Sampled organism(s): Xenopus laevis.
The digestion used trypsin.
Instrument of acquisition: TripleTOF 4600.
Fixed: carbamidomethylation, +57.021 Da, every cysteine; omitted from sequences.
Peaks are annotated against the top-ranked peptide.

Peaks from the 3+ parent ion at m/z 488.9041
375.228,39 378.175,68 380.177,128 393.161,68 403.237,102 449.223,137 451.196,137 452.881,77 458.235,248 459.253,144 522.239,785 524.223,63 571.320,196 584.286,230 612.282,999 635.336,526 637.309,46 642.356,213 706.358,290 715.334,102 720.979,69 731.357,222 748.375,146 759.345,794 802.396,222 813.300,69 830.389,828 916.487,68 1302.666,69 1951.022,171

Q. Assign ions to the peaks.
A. 612.282 b4, 830.389 b6, 759.345 b5, 522.239 y4, 706.358 y6, 458.235 y4-CH4SO, 584.286 a4, 731.357 a5, 802.396 a6, 642.356 y6-CH4SO, 571.320 y5-CH4SO, 449.223 b3, 451.196 y3, 380.177 b5 2+, 403.237 int(FAIA)

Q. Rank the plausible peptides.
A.
#1 REYYFAIAM(ox)ER: almost certain, 99%

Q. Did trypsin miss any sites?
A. The enzyme failed to cut after R1, giving a count of 1.